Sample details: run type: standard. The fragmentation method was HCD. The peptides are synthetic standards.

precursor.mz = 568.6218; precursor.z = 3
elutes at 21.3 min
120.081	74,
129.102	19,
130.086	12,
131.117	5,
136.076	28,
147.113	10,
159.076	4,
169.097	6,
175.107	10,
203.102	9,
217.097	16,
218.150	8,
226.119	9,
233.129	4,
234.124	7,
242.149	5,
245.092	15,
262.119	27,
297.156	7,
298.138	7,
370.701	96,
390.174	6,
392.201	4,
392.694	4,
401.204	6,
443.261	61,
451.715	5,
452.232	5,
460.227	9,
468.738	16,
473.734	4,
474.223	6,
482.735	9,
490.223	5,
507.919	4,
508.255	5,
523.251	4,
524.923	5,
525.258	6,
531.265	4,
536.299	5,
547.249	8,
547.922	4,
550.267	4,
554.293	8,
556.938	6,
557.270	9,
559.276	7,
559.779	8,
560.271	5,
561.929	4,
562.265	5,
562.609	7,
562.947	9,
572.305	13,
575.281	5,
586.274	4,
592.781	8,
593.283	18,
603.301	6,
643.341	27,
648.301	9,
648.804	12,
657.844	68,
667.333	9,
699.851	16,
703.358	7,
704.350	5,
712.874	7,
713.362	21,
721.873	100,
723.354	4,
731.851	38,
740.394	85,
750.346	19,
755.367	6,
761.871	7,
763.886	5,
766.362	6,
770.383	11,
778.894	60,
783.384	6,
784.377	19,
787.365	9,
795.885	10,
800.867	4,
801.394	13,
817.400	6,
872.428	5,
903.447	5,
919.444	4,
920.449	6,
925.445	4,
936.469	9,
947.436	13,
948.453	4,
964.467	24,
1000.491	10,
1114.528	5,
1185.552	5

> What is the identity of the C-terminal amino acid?
Lysine, K.

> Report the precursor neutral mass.
Multiplying (m/z − 1.00728) by 3 gives a neutral mass of 1702.844 Da.

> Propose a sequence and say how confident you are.
- FNQGRPTYPAEPQAK | 0.99

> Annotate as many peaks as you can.
y13++ = 721.873, y7++ = 370.701, y7 = 740.394, F immonium = 120.081, y12++ = 657.844, y4 = 443.261, y14++ = 778.894, Y immonium = 136.076, b2 = 262.119, y6 = 643.341, b8 = 964.467, y13-NH3++ = 713.362, b7-NH3 = 784.377, y1-H2O = 129.102, b2-NH3 = 245.092, b7 = 801.394, b8-NH3 = 947.436, y5 = 572.305, y1-NH3 = 130.086, y1 = 147.113, a8 = 936.469, int. PQ = 226.119, prec-NH3+++ = 562.947, b8++ = 482.735, y5-H2O = 554.293, y2 = 218.150, int. PAE = 298.138, a2 = 234.124, y13-H2O++ = 712.874, int. PQA = 297.156, int. PA = 169.097, b7-H2O = 783.384, b5 = 603.301, b8-NH3++ = 474.223, b7++ = 401.204, b3 = 390.174, y8++ = 452.232, b8-H2O++ = 473.734, b7-H2O++ = 392.201, b9++ = 531.265, b7-NH3++ = 392.694, b5-NH3 = 586.274, int. PAEPQ = 523.251

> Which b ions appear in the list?
b2, b3, b5, b7, b8 and b9.